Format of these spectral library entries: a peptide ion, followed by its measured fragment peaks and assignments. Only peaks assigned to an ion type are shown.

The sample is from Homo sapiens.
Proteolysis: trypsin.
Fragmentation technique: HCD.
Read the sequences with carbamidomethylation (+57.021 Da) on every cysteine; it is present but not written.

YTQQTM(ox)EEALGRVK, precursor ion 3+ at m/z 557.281
* 101.072 26 = imm. Q
* 102.056 32 = imm. E
* 104.053 5 = imm. M
* 129.103 21 = y1-H2O+
* 130.087 19 = y1-NH3+
* 136.076 100 = imm. Y
* 147.113 30 = y1+
* 212.104 5 = internal-TQ-H2O
* 230.114 5 = internal-TQ
* 237.123 34 = a2+
* 257.124 8 = internal-QQ
* 265.118 15 = b2+
* 459.305 23 = y4+
* 572.391 21 = y5+
* 575.300 12 = y10++
* 607.330 5 = y11-CH4SO++
* 630.322 8 = y11-H2O++
* 639.321 14 = y11++
* 643.426 31 = y6+
* 694.352 9 = y12-H2O++
* 694.850 31 = y12-NH3++
* 753.879 12 = y13++
* 772.463 11 = y7+
* 901.500 11 = y8+
Conf.: very strong

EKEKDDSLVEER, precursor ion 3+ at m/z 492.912
* 158.093 2 = y1-NH3+
* 173.129 5 = internal-SL-CO
* 175.119 12 = y1+
* 201.124 4 = internal-SL
* 208.100 2 = y3-H2O++
* 229.118 2 = internal-VE
* 240.135 13 = b2-H2O+
* 266.640 10 = y4++
* 287.133 2 = y2-NH3+
* 304.162 33 = y2+
* 306.653 2 = b5-H2O++
* 364.167 9 = b6-H2O++
* 369.177 3 = b3-H2O+
* 373.170 2 = b6++
* 407.682 5 = b7-H2O++
* 415.193 8 = y3-H2O+
* 433.205 73 = y3+
* 464.226 7 = b8-H2O++
* 486.908 19 = parent-H2O+++
* 497.276 2 = b4-H2O+
* 514.260 3 = y4-H2O+
* 532.274 100 = y4+
* 545.773 3 = y9++
* 601.290 4 = y10-H2O++
* 610.294 5 = y10++
* 612.301 4 = b5-H2O+
* 645.358 15 = y5+
* 727.327 6 = b6-H2O+
* 732.391 10 = y6+
* 814.356 16 = b7-H2O+
* 832.367 5 = b7+
* 847.415 3 = y7+
* 927.442 15 = b8-H2O+
* 945.456 8 = b8+
* 962.444 4 = y8+
Conf.: very strong